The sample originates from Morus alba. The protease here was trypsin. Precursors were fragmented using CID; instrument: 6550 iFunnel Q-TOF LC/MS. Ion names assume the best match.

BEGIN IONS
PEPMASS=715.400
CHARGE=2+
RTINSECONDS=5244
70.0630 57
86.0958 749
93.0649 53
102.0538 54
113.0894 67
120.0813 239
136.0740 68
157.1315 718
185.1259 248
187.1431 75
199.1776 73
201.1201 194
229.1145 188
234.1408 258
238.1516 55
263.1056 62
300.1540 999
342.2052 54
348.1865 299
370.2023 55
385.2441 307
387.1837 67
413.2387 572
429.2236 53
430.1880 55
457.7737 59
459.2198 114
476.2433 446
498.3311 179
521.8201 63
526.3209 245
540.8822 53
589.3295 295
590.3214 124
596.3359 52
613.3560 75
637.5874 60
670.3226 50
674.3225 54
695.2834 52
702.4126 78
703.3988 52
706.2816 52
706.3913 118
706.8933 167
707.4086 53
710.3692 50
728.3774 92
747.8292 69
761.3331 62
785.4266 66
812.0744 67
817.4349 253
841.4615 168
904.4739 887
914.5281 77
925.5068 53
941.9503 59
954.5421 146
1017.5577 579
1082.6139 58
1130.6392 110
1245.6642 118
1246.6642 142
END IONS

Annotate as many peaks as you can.
y2 = 234.1408, y3 = 348.1865, y4 = 476.2433, y5 = 589.3295, y6 = 702.4126, y7 = 817.4349, y8 = 904.4739, y9 = 1017.5577, y10 = 1130.6392, y11 = 1245.6642, b2 = 185.1259, b3 = 300.1540, b4 = 413.2387, b5 = 526.3209, b6 = 613.3560, b7 = 728.3774, b8 = 841.4615, b9 = 954.5421, b10 = 1082.6139, y4-NH3 = 459.2198, b7-H2O = 710.3692, a2 = 157.1315, a4 = 385.2441, precursor-H2O²⁺ = 706.3913, precursor-NH3²⁺ = 706.8933, Imm-L/I = 86.0958, y11 M+1 = 1246.6642

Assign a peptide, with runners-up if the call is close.
ALDILSDILQNSK (confidence 0.99)

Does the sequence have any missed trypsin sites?
No.